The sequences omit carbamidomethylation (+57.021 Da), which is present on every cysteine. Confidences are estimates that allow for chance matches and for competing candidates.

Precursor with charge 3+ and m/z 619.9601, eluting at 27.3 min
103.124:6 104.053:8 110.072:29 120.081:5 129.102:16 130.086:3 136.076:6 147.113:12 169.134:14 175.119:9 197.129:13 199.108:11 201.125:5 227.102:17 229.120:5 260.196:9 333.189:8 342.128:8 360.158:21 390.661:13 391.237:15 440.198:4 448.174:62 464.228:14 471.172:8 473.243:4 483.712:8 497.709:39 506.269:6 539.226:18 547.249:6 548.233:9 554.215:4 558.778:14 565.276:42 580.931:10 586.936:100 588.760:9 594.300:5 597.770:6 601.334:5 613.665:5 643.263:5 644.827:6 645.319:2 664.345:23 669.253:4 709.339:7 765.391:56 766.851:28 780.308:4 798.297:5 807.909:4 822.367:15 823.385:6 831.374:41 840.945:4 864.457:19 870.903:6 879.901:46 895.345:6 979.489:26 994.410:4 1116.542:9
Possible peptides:
1) VPEDETAHDVTVTMSAR [99%]
Molecular formula: C76H124N22O30S
Calculated mass: 1856.8574 Da
Matched intensity: 70%
Protein match: DNA sliding clamp PCNA (BN1205_004340, B9PPR0)
Residues: 128-144
Protein's organism: Toxoplasma gondii
Neutral mass: 1856.858 Da
Ions assigned:
M immonium 104.053
H immonium 110.072
a(2) 169.134
y(1) 175.119
b(2) 197.129
internal PE-CO 199.108
internal VT 201.125
internal PE 227.102
y(3) 333.189
internal PED 342.128
b(8)²⁺ 440.198
y(4) 464.228
internal PEDE 471.172
b(9)²⁺ 497.709
b(10)²⁺ 547.249
y(10)²⁺ 558.778
y(5) 565.276
y(16)³⁺ 586.936
b(11)-H2O²⁺ 588.760
y(11)²⁺ 594.300
b(11)²⁺ 597.770
y(12)²⁺ 644.827
y(6) 664.345
y(13)²⁺ 709.339
y(7) 765.391
y(14)²⁺ 766.851
y(15)-H2O²⁺ 822.367
y(15)²⁺ 831.374
y(8) 864.457
y(16)-H2O²⁺ 870.903
y(16)²⁺ 879.901
y(9) 979.489
b(9) 994.410
y(10) 1116.542

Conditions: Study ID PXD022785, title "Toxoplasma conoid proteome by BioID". This sample is of Toxoplasma gondii RH origin. Sample conditions: strain: RH Δku80 TATi; material: tachyzoites; treatment: biotin; dose: 150 µM; time: 24 h; medium: ED1 medium in human foreskin fibroblasts; extract: streptavidin pulldown. The digest was prepared with trypsin. The data come from Q Exactive.